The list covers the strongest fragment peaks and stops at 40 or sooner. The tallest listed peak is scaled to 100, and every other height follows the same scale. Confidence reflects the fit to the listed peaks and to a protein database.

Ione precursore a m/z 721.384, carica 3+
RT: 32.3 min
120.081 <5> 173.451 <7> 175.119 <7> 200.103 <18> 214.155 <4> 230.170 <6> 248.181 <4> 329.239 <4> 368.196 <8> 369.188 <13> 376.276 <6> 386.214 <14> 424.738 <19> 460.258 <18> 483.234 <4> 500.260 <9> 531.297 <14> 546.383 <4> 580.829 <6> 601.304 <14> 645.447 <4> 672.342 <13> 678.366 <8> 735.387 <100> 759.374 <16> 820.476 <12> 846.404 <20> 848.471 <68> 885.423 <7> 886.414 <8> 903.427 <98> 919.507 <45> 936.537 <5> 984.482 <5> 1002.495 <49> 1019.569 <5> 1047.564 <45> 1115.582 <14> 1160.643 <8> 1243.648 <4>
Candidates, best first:
- (tmt)-VSDFGLAQLVGSSATNPNR	0.99
Modified residues: a TMT 6/10/11-plex tag on the N-terminus
Formula: C90[13C]4H153N26[15N]O31
Calculated monoisotopic mass: 2161.1330 Da
Intensity explained: 87%
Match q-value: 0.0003
Precursor neutral mass: 2161.130 Da
Fragment ions:
m/z 735.387: b5
m/z 903.427: y9
m/z 848.471: b6
m/z 1002.495: y10
m/z 919.507: b7
m/z 1047.564: b8
m/z 846.404: y8
m/z 200.103: int AQ
m/z 759.374: y7
m/z 601.304: y5
m/z 386.214: y3
m/z 531.297: b3
m/z 1115.582: y11
m/z 672.342: y6
m/z 369.188: y3-NH3
m/z 820.476: a6
m/z 500.260: y4
m/z 1160.643: b9
m/z 678.366: b4
m/z 175.119: y1
m/z 885.423: y9-H2O
m/z 230.170: cleaved tag
m/z 120.081: imm F
m/z 1019.569: a8
m/z 984.482: y10-H2O
m/z 483.234: y4-NH3
m/z 329.239: b1
m/z 1243.648: y12

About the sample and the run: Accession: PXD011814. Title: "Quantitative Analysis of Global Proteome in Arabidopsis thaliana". Sample source (organism): Arabidopsis thaliana. Conditions of this sample: material: seedling. Proteolytic enzyme: trypsin. Spectra were acquired by HCD fragmentation; the instrument was Q Exactive.